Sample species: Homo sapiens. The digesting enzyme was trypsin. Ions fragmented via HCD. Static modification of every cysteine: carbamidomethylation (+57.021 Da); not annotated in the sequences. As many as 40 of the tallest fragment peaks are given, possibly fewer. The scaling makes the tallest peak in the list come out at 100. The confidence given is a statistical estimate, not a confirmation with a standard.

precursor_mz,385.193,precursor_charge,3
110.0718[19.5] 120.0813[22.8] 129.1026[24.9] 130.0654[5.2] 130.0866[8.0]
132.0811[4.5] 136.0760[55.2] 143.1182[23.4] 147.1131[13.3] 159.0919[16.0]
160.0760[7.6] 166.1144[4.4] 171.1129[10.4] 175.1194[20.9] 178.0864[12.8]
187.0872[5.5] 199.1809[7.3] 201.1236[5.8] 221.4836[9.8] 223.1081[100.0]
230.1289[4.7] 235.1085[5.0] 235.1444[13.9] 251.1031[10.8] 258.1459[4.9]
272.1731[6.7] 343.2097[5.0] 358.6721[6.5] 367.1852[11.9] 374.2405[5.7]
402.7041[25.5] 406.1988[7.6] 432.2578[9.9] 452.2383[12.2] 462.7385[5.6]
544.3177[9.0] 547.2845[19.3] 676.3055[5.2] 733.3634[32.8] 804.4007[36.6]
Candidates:
1. SYVAWDREK 99%
Formula: C52H76N14O16
Calculated monoisotopic mass: 1152.5564 Da
Share of listed intensity explained: 68%
Bonds covered: 6 of 8
Organism: Homo sapiens
Identified fragments:
129.1026: y1-18
130.0866: y1-17
136.0760: immonium Y
143.1182: internal VA-28
147.1131: y1
159.0919: immonium W
171.1129: internal VA
223.1081: a2
251.1031: b2
258.1459: y2-18
358.6721: y5-17^2
367.1852: y5^2
402.7041: y6^2
432.2578: y3
452.2383: y7^2
547.2845: y4
733.3634: y5
804.4007: y6